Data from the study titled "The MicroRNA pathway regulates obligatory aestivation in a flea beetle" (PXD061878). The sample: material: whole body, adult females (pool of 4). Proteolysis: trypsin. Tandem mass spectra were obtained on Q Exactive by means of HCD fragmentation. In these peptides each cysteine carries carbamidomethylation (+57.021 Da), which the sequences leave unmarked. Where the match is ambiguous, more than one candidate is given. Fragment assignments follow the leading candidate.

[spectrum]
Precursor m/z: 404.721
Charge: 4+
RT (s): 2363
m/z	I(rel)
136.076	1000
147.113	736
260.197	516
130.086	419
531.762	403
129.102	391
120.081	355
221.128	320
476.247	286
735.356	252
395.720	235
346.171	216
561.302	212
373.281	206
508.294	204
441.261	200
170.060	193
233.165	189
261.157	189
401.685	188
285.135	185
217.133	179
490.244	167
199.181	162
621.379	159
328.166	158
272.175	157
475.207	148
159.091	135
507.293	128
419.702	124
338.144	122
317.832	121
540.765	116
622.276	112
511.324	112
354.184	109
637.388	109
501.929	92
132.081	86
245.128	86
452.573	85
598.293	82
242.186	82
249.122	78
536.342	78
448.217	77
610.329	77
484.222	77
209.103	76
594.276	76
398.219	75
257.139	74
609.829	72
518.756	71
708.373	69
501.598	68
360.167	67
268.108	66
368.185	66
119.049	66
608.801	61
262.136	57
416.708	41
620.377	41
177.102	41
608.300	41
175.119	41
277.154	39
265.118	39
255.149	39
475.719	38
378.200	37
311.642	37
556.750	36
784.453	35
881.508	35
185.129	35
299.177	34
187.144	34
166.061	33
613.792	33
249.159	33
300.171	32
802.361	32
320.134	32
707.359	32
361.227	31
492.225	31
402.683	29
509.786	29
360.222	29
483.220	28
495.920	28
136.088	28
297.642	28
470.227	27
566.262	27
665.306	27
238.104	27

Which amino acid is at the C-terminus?
Lysine (K)

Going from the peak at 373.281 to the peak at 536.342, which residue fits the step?
The difference is 163.061, which corresponds to tyrosine (Y), residue mass 163.063.

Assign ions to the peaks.
147.113	y1 +K
260.197	y2 +I
373.281	y3 +L
187.144	y3²⁺
536.342	y4 +Y
637.388	y5 +T
784.453	y6 +F
881.508	y7 +P
441.261	y7²⁺
509.786	y8²⁺ +H
609.829	y10²⁺ +AE
452.573	y11³⁺ +H
501.598	y12³⁺ +F
261.157	b2 +LF
398.219	b3 +H
598.293	b5 +AE
735.356	b6 +H
368.185	b6²⁺
416.708	b7²⁺ +P
490.244	b8²⁺ +F
540.765	b9²⁺ +T
129.102	y1-H2O
130.086	y1-NH3
242.186	y2-H2O
531.762	b9-H2O²⁺
233.165	a2
707.359	a6
209.103	HA internal
217.133	PF-CO internal
221.128	FT-CO internal
245.128	PF internal
249.122	FT internal
249.159	YL-CO internal
257.139	FH-CO internal
265.118	TY internal
277.154	YL internal
285.135	FH internal
320.134	HAE-H2O internal
338.144	HAE internal
378.200	TYL internal
475.207	HAEH internal
120.081	imm. F
136.076	imm. Y
501.929	y12³⁺ iso1
610.329	y10²⁺ iso1

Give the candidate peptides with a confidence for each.
LFHAEHPFTYLIK
P(correct): 99%
Next best: nothing close

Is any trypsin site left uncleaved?
It has none.

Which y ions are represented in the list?
y1, y2, y3, y4, y5, y6, y7, y8, y10, y11 and y12.